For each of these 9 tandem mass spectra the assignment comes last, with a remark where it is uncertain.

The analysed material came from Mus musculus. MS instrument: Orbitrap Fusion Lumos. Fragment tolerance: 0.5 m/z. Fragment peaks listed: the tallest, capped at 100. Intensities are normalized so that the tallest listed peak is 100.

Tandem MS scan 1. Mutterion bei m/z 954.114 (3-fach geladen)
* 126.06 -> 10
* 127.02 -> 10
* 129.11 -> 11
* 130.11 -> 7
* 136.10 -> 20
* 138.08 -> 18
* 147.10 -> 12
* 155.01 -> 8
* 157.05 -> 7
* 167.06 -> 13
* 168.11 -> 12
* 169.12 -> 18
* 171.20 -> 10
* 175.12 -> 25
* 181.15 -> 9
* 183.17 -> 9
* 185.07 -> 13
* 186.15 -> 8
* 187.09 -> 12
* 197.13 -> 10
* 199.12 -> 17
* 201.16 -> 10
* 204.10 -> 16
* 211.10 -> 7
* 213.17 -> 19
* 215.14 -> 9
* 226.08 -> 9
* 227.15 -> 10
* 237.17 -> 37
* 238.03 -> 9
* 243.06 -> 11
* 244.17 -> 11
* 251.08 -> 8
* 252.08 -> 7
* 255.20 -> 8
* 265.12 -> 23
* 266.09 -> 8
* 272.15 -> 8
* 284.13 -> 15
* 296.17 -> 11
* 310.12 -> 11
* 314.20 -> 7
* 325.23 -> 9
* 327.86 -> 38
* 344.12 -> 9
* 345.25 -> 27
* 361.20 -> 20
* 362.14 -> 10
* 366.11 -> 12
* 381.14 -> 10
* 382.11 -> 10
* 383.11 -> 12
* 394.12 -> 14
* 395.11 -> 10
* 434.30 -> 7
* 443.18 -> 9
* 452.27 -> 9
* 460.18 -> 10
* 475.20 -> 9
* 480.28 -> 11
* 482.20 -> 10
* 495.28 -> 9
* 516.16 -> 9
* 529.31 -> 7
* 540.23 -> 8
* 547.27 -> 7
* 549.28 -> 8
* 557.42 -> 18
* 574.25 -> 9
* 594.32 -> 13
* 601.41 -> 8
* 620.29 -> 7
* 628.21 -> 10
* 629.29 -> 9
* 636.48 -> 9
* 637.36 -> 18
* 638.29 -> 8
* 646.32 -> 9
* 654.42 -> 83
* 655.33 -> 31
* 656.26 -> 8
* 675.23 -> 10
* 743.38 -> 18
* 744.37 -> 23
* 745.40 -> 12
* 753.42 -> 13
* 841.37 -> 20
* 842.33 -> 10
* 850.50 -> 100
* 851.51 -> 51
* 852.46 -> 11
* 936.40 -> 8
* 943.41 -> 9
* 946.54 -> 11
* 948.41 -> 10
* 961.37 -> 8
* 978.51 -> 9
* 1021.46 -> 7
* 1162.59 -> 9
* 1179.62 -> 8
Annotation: nothing assigned
Peptide: not identified

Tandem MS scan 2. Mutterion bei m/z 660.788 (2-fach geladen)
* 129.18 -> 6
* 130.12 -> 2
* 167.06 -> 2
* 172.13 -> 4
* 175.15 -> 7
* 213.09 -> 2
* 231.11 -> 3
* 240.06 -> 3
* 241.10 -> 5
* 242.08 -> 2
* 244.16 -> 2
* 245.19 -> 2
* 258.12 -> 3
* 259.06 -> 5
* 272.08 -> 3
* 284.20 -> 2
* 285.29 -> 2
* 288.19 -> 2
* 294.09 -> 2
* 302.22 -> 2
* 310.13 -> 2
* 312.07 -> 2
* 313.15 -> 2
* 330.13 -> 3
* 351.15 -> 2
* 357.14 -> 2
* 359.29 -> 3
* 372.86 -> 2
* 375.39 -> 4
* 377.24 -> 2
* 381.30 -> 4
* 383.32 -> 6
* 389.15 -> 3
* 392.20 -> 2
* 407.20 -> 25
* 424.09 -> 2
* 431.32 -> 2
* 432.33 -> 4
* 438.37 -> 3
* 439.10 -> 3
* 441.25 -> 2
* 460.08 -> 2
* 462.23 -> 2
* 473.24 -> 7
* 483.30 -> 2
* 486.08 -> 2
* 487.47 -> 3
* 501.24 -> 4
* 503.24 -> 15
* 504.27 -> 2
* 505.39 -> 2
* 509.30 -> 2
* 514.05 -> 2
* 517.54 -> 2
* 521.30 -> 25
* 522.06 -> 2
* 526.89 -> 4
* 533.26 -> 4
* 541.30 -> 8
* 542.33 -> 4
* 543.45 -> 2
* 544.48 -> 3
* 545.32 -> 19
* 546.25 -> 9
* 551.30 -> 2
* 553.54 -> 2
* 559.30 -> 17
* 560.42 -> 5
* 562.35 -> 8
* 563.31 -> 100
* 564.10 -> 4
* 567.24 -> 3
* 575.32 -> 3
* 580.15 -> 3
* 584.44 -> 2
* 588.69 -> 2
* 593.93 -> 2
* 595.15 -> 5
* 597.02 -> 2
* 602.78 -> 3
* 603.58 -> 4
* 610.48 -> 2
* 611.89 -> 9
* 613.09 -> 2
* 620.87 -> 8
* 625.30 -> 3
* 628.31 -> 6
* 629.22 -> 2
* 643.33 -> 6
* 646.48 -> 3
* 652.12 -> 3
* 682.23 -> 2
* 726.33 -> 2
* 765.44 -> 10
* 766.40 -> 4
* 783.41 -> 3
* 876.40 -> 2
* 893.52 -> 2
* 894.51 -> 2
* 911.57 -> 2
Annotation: 175.15 -> y1 +R, 559.30 -> y5, 172.13 -> b2 +GN, 259.06 -> b3 +S, 330.13 -> b4 +A, 595.15 -> b6 +QH, 541.30 -> y5-H2O, 628.31 -> y6-H3PO4, 765.44 -> y7-H3PO4, 893.52 -> y8-H3PO4, 241.10 -> b3-H2O, 312.07 -> b4-H2O, 231.11 -> a3, 611.89 -> parent-H3PO4^2, 560.42 -> y5 iso1, 629.22 -> y6-H3PO4 iso1, 766.40 -> y7-H3PO4 iso1
Peptide: GNSAQHS[Phospho]PSSLR
Est. probability: 0.98
Matched intensity: 19%

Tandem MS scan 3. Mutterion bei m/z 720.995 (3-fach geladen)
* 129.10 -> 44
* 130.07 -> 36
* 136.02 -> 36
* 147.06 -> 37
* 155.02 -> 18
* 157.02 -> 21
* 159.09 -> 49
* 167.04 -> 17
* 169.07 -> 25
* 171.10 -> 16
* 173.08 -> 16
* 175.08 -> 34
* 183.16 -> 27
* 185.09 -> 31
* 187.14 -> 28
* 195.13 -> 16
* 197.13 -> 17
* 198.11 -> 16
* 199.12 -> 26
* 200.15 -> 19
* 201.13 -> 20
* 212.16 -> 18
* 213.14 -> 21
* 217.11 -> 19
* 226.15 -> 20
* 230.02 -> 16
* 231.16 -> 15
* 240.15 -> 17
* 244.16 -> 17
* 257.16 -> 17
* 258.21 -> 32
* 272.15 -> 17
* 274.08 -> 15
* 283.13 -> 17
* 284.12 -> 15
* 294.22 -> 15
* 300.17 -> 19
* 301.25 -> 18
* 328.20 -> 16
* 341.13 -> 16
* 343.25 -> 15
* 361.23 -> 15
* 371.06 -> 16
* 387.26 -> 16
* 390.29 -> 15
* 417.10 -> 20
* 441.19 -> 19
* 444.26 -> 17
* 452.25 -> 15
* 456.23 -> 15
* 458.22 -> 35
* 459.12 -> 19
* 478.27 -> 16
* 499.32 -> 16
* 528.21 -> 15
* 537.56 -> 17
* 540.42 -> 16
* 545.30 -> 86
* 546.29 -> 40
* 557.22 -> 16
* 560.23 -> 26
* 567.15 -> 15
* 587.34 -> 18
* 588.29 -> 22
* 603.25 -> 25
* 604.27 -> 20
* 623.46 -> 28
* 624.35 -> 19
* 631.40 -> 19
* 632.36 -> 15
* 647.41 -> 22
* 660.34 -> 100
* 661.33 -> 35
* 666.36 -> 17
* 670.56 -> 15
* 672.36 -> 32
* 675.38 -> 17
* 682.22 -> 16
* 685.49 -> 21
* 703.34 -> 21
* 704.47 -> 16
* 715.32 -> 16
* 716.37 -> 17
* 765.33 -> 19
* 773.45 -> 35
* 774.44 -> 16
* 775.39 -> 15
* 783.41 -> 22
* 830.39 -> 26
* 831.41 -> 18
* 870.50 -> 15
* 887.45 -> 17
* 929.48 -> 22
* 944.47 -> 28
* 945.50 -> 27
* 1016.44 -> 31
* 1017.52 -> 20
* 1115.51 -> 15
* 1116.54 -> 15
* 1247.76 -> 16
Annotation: 175.08 -> y1 +R, 361.23 -> y3 +VS, 458.22 -> y4 +P, 545.30 -> y5 +S, 660.34 -> y6 +D, 773.45 -> y7 +I, 887.45 -> y8 +N, 444.26 -> y8^2, 944.47 -> y9 +G, 537.56 -> y10^2 +E, 244.16 -> y2-H2O, 169.07 -> b2-NH3, 499.32 -> b5-H3PO4, 765.33 -> b7-H2O, 452.25 -> b9-H3PO4^2, 560.23 -> b11-H3PO4^2, 715.32 -> parent-H2O^3, 546.29 -> y5 iso1, 661.33 -> y6 iso1, 774.44 -> y7 iso1
Peptide: KGS[Phospho]MISVMSSEGNIDSPVSR
Est. probability: 0.80
Lower-ranked matches: KGSMIS[Phospho]VMSSEGNIDSPVSR (prob. 0.10); KGSMISVMS[Phospho]SEGNIDSPVSR (prob. 0.10)

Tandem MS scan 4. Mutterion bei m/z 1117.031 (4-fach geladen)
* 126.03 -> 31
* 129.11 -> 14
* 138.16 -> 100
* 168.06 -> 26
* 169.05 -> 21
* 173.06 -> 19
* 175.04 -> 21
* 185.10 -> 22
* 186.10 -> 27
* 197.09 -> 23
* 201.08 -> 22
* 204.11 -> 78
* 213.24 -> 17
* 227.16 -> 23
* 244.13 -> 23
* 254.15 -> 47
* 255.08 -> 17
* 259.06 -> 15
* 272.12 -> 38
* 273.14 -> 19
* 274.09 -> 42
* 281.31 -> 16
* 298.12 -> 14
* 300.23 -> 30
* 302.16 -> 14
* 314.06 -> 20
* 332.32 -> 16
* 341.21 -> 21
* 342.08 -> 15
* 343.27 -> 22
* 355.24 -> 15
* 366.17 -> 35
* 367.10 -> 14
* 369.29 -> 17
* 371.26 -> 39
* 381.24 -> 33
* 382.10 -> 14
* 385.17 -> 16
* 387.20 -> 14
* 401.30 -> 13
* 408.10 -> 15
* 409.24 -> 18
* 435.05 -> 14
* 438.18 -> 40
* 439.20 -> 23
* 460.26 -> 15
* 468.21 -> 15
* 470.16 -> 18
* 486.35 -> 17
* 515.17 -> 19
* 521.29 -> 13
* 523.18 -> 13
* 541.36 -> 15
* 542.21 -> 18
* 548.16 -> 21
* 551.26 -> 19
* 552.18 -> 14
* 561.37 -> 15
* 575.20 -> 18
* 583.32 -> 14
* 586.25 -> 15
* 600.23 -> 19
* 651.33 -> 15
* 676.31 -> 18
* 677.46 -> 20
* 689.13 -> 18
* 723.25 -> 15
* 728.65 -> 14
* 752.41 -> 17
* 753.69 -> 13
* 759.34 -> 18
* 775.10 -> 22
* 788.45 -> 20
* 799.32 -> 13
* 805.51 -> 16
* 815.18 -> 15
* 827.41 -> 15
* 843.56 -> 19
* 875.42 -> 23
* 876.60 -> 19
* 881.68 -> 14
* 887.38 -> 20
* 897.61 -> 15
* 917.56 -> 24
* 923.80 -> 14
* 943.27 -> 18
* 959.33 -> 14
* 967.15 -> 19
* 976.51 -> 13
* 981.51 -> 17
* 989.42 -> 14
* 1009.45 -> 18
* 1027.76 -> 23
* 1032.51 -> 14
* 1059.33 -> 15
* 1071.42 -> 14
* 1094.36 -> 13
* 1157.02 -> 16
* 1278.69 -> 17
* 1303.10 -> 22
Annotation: nothing assigned
Peptide: unknown

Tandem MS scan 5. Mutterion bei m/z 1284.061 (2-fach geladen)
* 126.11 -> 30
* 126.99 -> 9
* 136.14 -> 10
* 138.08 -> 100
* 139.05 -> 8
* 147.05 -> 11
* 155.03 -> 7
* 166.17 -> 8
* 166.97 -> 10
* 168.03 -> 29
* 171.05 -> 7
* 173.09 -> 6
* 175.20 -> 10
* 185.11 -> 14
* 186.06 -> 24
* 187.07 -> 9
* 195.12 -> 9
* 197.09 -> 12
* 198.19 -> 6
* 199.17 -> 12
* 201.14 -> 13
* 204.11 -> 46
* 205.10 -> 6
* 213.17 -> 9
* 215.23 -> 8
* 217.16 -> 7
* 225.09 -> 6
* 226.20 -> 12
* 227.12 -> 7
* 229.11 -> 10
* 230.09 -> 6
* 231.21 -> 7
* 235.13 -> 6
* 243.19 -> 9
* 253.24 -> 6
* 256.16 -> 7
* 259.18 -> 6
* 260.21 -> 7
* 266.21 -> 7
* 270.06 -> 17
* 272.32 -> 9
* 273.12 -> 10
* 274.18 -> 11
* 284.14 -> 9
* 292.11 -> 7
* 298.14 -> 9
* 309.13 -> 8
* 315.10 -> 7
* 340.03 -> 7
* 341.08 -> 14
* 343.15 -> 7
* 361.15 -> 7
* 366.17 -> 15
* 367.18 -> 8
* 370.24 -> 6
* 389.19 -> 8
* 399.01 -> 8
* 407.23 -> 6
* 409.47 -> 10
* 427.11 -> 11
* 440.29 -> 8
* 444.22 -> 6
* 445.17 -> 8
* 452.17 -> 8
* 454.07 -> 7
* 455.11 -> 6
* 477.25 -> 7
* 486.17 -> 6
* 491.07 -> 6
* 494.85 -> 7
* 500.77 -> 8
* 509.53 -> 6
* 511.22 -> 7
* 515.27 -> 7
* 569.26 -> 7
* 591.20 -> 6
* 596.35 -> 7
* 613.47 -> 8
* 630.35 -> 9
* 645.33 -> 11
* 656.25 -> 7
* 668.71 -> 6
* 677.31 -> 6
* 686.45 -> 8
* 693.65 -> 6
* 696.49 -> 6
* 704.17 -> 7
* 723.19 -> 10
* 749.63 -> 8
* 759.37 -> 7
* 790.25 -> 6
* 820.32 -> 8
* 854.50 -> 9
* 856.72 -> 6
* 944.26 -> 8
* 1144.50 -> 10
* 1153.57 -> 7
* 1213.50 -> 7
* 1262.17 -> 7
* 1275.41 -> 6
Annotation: nothing assigned
Peptide: no reliable match

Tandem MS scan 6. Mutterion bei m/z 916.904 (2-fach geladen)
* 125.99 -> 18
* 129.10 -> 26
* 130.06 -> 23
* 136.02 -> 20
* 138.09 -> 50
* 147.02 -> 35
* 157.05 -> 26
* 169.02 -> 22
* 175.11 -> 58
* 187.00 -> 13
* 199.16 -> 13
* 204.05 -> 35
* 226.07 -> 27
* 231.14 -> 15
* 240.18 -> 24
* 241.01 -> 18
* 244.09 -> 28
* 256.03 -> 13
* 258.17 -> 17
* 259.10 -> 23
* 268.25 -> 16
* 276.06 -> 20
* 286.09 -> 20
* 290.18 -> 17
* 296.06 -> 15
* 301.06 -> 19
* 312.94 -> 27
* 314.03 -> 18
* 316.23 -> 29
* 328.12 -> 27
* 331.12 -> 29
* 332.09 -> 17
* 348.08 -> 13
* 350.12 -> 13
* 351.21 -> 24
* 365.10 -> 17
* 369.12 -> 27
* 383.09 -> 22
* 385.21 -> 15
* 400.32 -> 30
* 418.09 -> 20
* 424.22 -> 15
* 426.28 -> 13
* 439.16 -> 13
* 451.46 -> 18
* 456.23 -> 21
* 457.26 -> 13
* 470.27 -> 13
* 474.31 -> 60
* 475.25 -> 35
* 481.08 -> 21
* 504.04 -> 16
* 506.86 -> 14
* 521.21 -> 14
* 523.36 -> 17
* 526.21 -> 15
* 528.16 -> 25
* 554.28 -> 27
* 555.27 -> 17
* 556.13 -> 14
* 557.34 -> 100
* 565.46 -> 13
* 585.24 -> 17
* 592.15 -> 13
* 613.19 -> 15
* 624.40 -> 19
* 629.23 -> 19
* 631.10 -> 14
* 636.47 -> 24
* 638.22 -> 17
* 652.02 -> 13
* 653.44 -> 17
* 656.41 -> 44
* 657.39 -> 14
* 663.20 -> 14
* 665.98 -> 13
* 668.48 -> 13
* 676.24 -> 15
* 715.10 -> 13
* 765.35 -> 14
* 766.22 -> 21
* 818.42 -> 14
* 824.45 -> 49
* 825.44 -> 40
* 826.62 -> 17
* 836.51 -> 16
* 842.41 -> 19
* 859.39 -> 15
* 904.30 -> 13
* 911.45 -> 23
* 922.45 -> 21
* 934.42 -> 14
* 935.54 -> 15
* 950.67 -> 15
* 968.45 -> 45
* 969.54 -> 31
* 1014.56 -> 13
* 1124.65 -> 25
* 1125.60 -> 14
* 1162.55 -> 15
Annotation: nothing assigned
Peptide: no confident match

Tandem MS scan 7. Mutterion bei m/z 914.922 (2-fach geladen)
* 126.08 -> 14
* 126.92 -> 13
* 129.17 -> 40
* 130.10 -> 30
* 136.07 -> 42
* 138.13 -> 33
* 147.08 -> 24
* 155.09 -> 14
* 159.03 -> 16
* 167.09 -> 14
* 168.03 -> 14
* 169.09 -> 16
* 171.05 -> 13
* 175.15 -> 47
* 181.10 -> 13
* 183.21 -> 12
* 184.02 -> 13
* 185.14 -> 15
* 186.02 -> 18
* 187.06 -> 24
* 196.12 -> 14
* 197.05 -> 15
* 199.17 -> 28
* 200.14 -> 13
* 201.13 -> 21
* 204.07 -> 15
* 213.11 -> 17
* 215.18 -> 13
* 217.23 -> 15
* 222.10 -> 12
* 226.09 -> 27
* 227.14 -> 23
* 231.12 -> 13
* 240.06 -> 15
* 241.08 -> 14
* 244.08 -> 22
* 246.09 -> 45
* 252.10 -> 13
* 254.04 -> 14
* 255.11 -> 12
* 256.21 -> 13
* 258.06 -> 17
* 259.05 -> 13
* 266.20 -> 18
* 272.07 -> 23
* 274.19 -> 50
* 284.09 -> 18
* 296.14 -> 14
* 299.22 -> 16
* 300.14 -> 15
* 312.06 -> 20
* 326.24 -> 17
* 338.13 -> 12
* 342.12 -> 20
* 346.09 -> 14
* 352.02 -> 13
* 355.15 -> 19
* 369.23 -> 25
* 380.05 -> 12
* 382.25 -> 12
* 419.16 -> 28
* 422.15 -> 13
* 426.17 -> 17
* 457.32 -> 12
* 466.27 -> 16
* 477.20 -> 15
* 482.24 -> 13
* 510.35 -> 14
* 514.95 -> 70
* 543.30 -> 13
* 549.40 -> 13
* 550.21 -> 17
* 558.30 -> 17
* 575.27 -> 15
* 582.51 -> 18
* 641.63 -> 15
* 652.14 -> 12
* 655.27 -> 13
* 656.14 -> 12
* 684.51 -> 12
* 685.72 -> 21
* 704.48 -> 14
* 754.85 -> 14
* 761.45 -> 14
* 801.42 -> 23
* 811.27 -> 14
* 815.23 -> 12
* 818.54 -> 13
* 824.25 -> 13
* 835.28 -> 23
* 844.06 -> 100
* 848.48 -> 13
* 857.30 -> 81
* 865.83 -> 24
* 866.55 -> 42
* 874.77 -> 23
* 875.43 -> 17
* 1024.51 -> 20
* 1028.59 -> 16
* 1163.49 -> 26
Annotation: nothing assigned
Peptide: not identified

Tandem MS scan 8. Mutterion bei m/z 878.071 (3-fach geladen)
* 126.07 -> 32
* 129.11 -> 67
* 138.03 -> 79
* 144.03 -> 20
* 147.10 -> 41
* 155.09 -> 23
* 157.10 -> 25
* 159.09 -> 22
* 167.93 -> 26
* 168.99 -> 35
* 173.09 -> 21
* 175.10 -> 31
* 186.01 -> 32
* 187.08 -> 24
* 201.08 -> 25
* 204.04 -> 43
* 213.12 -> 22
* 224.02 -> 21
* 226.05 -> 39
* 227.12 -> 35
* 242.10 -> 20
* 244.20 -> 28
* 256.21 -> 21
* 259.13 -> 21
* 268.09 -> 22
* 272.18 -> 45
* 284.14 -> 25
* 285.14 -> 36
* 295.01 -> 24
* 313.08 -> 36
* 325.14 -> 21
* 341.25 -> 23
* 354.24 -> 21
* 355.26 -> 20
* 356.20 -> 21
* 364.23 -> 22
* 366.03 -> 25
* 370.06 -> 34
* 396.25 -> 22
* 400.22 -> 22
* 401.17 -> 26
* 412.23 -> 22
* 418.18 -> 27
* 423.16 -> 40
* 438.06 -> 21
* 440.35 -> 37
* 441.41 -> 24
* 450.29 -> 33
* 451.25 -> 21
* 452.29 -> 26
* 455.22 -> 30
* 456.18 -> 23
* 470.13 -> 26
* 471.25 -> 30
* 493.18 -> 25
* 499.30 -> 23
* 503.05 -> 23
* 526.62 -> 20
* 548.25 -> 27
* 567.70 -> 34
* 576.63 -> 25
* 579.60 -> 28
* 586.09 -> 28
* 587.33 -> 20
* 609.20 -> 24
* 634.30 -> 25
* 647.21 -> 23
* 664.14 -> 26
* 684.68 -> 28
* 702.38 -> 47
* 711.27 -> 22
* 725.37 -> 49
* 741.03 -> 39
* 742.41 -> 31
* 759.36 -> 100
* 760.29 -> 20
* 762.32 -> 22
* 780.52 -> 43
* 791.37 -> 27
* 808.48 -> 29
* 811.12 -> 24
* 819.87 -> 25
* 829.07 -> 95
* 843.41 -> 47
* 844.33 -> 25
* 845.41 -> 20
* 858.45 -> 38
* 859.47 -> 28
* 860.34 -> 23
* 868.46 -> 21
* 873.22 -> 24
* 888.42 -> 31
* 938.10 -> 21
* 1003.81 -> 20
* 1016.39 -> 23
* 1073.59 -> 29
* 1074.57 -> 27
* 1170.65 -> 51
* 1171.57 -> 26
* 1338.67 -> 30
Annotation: 175.10 -> y1 +R, 272.18 -> y2 +P, 400.22 -> y3 +Q, 244.20 -> y4^2 +S, 702.38 -> y7 +GAS, 759.36 -> y8 +G, 858.45 -> y9 +V, 1016.39 -> y11 +SA, 1073.59 -> y12 +G, 1170.65 -> y13 +P, 1338.67 -> y15 +PA, 201.08 -> b2 +[Acetyl]-AS, 440.35 -> b9^2, 780.52 -> b17^2, 157.10 -> y1-H2O, 455.22 -> b6-H3PO4, 843.41 -> b19-H2O^2, 173.09 -> a2, 1171.57 -> y13 iso1
Peptide: [Acetyl]-ASGS[Phospho]AGKPTGEAASPAPGSAVGGASSQPR
Est. probability: 0.45
Lower-ranked matches: [Acetyl]-ASGSAGKPTGEAAS[Phospho]PAPGSAVGGASSQPR (prob. 0.35); [Acetyl]-ASGSAGKPT[Phospho]GEAASPAPGSAVGGASSQPR (prob. 0.05); [Acetyl]-AS[Phospho]GSAGKPTGEAASPAPGSAVGGASSQPR (prob. 0.05)

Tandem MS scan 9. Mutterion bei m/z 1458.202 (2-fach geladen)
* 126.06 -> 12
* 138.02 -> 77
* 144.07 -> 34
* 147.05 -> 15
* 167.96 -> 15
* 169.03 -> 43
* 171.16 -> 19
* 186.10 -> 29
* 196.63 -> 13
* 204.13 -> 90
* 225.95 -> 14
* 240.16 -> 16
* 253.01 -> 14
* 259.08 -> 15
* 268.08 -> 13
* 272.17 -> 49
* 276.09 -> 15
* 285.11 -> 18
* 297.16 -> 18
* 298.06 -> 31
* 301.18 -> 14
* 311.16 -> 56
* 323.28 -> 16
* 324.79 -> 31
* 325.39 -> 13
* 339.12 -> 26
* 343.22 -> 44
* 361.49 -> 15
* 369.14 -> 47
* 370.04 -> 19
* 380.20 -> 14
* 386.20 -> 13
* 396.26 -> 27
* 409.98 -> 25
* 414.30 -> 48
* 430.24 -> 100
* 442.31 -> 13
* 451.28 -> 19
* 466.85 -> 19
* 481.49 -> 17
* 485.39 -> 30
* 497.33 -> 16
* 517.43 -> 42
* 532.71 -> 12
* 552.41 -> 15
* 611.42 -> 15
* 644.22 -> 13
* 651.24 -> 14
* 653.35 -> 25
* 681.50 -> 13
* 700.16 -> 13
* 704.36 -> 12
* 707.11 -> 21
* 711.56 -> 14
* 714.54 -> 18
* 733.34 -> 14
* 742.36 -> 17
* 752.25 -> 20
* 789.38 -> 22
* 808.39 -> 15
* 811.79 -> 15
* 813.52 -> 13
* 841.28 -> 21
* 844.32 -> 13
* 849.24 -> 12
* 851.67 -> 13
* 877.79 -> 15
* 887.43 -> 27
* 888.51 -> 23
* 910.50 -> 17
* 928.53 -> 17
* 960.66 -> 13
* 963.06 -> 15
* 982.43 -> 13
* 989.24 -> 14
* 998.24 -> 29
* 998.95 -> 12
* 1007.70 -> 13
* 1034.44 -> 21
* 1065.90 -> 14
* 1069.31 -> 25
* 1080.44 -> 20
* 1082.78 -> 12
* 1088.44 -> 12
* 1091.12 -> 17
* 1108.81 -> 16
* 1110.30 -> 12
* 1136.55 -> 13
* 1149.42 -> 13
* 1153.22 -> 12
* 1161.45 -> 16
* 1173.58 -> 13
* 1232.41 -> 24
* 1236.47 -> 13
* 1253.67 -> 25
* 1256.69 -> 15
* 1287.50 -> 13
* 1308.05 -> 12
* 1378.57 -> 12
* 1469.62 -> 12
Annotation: nothing assigned
Peptide: unassigned